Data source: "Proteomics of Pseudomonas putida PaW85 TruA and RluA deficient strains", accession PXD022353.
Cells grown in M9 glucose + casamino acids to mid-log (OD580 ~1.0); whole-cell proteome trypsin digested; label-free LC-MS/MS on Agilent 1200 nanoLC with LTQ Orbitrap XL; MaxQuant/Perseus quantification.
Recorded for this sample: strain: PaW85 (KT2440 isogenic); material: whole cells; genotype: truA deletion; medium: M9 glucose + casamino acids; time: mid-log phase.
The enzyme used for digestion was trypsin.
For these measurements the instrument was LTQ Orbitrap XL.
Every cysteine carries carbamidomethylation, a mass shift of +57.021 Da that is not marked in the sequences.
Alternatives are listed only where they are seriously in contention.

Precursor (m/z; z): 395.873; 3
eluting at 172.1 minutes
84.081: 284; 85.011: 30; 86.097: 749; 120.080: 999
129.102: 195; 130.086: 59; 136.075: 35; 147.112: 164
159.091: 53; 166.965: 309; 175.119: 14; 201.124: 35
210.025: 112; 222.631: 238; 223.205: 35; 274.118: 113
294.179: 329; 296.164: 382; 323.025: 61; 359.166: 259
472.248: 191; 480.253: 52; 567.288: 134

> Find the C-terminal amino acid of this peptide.
Lysine, K.

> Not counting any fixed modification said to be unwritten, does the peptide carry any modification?
No, none to report.

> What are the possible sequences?
SDRIFSWFK [secure]

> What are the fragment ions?
84.081 = K-NH3 immonium | 86.097 = L/I immonium | 120.080 = F immonium | 129.102 = y1-H2O | 130.086 = y1-NH3 | 147.112 = y1 | 159.091 = W immonium | 274.118 = internal SW | 294.179 = y2 | 359.166 = b3 | 472.248 = b4 | 480.253 = y3 | 567.288 = y4

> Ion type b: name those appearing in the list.
b3 and b4.

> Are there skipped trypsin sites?
Yes, 1; the enzyme did not cut after R3.

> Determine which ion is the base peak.
Identity of m/z 120.080: F immonium - the immonium ion of phenylalanine.

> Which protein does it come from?
Uncharacterized protein (PP_5526, A0A140FW80), residues 150 to 158.